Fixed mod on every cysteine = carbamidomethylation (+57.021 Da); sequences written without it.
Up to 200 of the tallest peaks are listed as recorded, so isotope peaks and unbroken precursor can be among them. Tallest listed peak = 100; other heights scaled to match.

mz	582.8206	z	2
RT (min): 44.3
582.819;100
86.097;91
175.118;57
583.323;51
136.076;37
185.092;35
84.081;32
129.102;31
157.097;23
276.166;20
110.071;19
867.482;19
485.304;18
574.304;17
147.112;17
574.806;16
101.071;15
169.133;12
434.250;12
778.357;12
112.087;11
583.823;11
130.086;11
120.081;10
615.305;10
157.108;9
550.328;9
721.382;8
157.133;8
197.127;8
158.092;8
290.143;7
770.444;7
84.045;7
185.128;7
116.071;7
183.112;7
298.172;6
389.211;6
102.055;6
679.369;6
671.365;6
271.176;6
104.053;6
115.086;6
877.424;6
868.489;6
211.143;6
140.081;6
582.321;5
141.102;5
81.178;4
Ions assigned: 175.118 is y(1); 550.328 is y(4); 679.369 is y(5); 615.305 is b(5); 778.357 is b(6); 877.424 is b(7); 157.108 is y(1)-H2O; 158.092 is y(1)-NH3; 271.176 is y(2)-NH3; 574.304 is precursor-NH3++; 582.819 is precursor++; 84.045 is imm E-H2O; 86.097 is imm L/I; 102.055 is imm E; 112.087 is imm R-NH3; 136.076 is imm Y; 574.806 is precursor-NH3++ M+1; 583.323 is precursor++ M+1; 583.823 is precursor++ M+2
Candidate: RSLEEYVLR - near certain
PTMs: none; Precursor mass error: -2.8 ppm; Intensity explained: 54%; Cleavages seen: 5 of 8; From protein: Pyruvate carboxylase, subunit A (pycA, A0A0K2GAB2); Measured neutral mass: 1163.627 Da; Stretches of unproven order: R1-E4

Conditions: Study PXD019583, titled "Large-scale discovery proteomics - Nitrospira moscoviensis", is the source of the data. The sample material stems from Nitrospira moscoviensis. Recorded for this sample: run type: fraction series; strain: M-1; genome: NZ_CP011801.1; material: cells; medium: NOB mineral salts medium with nitrite; setting: membrane bioreactor, steady state; extract: soluble protein fraction, high pH reversed-phase fractionated; fraction: high pH fraction 3. The digesting enzyme was trypsin. The instrument was Q Exactive.